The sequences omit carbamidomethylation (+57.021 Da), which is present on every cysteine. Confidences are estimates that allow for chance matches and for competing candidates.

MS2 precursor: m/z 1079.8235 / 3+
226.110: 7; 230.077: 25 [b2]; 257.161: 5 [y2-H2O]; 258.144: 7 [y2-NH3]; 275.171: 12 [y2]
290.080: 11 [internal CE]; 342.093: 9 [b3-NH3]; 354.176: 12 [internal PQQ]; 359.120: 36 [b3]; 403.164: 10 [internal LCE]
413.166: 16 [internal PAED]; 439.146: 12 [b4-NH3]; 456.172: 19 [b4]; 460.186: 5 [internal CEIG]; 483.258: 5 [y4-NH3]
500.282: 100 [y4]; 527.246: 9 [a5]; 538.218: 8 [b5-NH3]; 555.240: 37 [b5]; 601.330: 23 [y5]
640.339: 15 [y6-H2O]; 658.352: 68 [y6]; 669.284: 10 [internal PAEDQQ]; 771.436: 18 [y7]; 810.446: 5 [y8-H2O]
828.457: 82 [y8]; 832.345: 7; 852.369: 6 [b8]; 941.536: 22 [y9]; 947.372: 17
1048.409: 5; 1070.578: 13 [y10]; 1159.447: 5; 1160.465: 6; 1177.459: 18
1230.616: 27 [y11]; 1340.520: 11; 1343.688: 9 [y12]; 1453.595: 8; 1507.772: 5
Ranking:
1. DNEPVPAEDQQYDTEYLCEIGIGTPQQK (firm, 99%)
Mods: only the fixed ones
Elemental formula: C138H209N35O53S
Theoretical neutral mass: 3236.4456 Da
Precursor mass error: +1.0 ppm
Cleavages seen: 15 of 27
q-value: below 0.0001
From protein: Peptidase A1 domain-containing protein (SMACR_07843, A0A8S8ZLD4)
Position in protein: 102-129
Organism: Sordaria macrospora

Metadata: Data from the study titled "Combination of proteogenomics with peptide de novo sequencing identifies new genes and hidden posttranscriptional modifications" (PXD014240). Material from Sordaria macrospora was analysed. Recorded for this sample: strain: R19027 (wild type); genotype: wild type; genome: PRJNA391581; material: mycelium; time: 7 days; medium: BMM liquid medium; method: trypsin digestion, pH 8. Enzyme used for proteolysis: trypsin.